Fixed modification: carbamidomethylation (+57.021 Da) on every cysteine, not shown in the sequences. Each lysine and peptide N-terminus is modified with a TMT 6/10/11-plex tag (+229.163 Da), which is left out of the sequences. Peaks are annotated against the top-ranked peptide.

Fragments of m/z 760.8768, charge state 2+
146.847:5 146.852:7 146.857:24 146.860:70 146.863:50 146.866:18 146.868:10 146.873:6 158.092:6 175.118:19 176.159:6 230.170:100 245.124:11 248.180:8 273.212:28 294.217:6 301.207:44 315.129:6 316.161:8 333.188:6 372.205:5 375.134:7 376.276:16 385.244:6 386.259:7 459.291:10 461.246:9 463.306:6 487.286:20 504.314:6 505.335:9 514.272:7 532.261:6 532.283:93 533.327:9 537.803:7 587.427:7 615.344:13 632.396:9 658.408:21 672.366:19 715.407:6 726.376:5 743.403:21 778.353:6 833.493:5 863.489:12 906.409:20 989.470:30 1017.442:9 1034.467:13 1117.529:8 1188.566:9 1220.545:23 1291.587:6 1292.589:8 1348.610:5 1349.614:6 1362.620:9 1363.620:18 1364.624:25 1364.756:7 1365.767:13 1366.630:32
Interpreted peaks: {"175.118": "y1", "333.188": "y3", "461.246": "y5", "532.283": "y6", "778.353": "y8", "906.409": "y10", "1034.467": "y11", "1220.545": "y12", "301.207": "b1", "487.286": "b2", "615.344": "b3", "672.366": "b4", "743.403": "b5", "989.470": "b7", "1117.529": "b9", "1188.566": "b10", "158.092": "y1-NH3", "245.124": "y2-NH3", "316.161": "y3-NH3", "514.272": "y6-H2O", "1017.442": "y11-NH3", "726.376": "b5-NH3", "273.212": "a1", "459.291": "a2", "715.407": "a5", "315.129": "int DAGA", "375.134": "int GAMD", "230.170": "tag ion"}
Best candidate: AWQGAMDAGAASR
Probability correct: 99%
Modified residues: only the fixed ones; Mass error: -0.9 ppm; Intensity explained: 54%; Bond coverage: 10 of 12; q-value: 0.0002; Observed mass: 1519.739 Da; Stretches of unproven order: M6-D7, A11-S12

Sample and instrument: Organisms in this study: Homo sapiens and Bos taurus. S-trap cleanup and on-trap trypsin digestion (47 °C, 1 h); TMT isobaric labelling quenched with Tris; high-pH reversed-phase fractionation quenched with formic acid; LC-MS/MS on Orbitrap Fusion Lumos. The sample: strain: MM.1S; material: cells. The digesting enzyme was trypsin. Instrument: Orbitrap Fusion Lumos; fragmentation: HCD.